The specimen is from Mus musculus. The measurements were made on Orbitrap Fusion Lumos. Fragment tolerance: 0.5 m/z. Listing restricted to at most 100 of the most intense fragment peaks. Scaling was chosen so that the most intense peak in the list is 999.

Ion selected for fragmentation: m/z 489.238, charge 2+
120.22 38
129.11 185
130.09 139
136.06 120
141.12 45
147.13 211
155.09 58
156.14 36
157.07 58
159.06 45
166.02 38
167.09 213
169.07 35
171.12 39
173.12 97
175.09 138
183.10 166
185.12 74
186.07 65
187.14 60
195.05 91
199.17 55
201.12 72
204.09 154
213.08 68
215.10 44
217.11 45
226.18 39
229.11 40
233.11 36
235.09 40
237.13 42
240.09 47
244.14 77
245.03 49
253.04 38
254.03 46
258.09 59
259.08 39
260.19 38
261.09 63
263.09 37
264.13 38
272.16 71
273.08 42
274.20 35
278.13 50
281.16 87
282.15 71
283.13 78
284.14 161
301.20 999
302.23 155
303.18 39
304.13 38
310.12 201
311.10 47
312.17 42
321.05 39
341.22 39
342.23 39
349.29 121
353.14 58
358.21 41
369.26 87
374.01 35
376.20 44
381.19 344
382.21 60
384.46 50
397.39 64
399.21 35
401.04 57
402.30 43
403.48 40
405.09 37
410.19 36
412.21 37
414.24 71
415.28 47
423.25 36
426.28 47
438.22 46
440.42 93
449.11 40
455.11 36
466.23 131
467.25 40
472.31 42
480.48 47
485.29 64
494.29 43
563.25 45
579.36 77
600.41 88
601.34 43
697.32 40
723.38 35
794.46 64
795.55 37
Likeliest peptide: LS(+79.97)PDAIPGK [0.99]
PTMs: phosphorylation on S2
Theoretical neutral mass: 976.4631 Da
Bond coverage: 7 of 8
Protein match: Fatty acid synthase (Fasn, P19096)
Protein positions: 1576-1584
Species: Mus musculus
Precursor neutral mass: 976.461 Da
Fragment assignments:
y1: 147.13
y2: 204.09
y3: 301.20
y4: 414.24
y5: 485.29
y6: 600.41
y7 2+: 349.29
b2: 281.16
y1-H2O: 129.11
y3-NH3: 284.14
b2-H3PO4: 183.10
b2-H2O: 263.09
b5-H3PO4: 466.23
b6-H3PO4: 579.36
prec-H3PO4 2+: 440.42
b5-H3PO4 13C: 467.25
y6 13C: 601.34